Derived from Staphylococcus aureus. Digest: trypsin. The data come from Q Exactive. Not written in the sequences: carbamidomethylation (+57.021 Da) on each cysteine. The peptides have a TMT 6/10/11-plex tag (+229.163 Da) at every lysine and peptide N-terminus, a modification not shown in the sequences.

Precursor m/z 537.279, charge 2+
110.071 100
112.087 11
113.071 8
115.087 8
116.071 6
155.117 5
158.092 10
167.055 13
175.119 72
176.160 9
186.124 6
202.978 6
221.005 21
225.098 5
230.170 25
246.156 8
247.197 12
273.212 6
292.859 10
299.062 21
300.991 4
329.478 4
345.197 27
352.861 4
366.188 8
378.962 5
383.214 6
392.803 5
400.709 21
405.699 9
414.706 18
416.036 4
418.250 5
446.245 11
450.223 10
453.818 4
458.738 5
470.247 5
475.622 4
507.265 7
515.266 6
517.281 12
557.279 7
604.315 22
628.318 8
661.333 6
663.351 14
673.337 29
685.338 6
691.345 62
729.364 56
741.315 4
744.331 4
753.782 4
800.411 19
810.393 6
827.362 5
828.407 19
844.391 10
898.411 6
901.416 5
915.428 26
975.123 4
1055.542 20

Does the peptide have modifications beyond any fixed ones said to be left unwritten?
No, nothing to report.

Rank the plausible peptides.
DTASSHAR
Assignment confidence: 99%

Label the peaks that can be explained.
ion	m/z
imm H	110.071
imm R-NH3	112.087
y1-NH3	158.092
y1	175.119
internal SH	225.098
cleaved tag	230.170
y2	246.156
b1	345.197
y3-NH3	366.188
y3	383.214
b6-H2O^2+	405.699
b6^2+	414.706
a2	418.250
b2	446.245
b7^2+	450.223
y4	470.247
b3	517.281
y5	557.279
b4	604.315
y6	628.318
a5	663.351
b5-H2O	673.337
b5	691.345
y7	729.364
a6	800.411
b6-H2O	810.393
b6	828.407